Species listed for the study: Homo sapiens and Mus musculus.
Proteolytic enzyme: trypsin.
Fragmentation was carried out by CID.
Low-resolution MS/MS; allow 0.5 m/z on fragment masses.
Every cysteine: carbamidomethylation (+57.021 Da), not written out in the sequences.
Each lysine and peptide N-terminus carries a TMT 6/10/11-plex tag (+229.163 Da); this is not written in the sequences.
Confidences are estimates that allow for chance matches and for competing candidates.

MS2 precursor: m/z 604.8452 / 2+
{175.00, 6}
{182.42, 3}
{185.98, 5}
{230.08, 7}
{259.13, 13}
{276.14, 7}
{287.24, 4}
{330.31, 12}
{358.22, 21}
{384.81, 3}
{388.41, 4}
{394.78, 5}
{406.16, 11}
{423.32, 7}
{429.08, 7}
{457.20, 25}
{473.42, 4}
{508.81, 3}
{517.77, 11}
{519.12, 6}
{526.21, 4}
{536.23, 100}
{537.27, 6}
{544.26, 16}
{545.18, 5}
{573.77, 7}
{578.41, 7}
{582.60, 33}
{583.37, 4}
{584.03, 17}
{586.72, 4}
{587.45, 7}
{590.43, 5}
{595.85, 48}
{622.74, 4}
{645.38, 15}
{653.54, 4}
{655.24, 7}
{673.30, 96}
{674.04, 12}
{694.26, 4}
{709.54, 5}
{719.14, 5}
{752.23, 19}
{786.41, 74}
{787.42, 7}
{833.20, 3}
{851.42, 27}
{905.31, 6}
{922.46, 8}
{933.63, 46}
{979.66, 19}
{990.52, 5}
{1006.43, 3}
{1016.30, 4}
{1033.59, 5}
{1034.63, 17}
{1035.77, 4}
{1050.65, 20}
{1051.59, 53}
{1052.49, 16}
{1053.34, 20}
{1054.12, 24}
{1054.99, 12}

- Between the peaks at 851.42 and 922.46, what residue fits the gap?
  Taking the difference yields 71.04, in agreement with alanine (A), residue mass 71.04.

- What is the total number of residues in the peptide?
  The peptide is 9 residues long.

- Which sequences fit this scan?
  GAVSELFTR
How sure: 0.99

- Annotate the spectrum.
  175.00 = y1; 276.14 = y2; 423.32 = y3; 536.23 = y4; 752.23 = y6; 851.42 = y7; 922.46 = y8; 287.24 = b1; 358.22 = b2; 457.20 = b3; 544.26 = b4; 673.30 = b5; 786.41 = b6; 933.63 = b7; 1034.63 = b8; 406.16 = y3-17; 526.21 = b4-18; 655.24 = b5-18; 330.31 = a2; 259.13 = a1 or y2-17; 595.85 = p-18^2; 537.27 = y4+i; 545.18 = b4+i; 787.42 = b6+i; 1035.77 = b8+i